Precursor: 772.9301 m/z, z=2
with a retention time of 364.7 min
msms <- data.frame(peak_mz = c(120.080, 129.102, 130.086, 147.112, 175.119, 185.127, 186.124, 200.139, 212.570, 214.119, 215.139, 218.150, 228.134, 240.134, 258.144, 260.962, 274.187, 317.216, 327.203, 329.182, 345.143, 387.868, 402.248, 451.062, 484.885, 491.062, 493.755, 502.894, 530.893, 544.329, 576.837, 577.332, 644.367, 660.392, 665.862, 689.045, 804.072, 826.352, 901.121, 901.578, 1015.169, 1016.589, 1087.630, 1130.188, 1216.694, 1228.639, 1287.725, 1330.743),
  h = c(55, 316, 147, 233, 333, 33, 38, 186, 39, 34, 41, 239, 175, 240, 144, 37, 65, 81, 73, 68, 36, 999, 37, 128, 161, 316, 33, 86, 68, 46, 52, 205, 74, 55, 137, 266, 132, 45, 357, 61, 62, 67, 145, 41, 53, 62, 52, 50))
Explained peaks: {"y1-18": 129.102, "b3-18": 240.134, "y2": 218.150, "y1": 147.112, "y2-18": 200.139, "y1-17": 130.086, "y10": 1087.630, "b3": 258.144, "y3": 317.216, "y12^2+": 644.367, "b4": 329.182, "y9": 1016.589, "b12": 1228.639, "y8": 901.578, "y6": 660.392, "y11": 1216.694, "y12": 1287.725, "y10^2+": 544.329, "b10^2+": 493.755}
Top hit: GSLAEADKITLEVAK
Est. probability: 0.99
Alternatives: nothing close
Modifications: none
Molecular formula: C67H117N17O24
Monoisotopic mass: 1543.8457 Da
Error: -0.1 ppm
Intensity explained: 36%
Bonds covered: 10 of 14
Source protein: H(+)-transporting two-sector ATPase (TRIADDRAFT_50246, B3RW75)
Protein positions: 479-493
Measured neutral mass: 1543.846 Da
Residues the ladder does not order: G1-L3, K8-I9, L11-E12

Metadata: Sample species: Trichoplax sp. H2. Proteins were cut into peptides with trypsin. The measurements used Q Exactive as the mass spectrometer and HCD for fragmentation.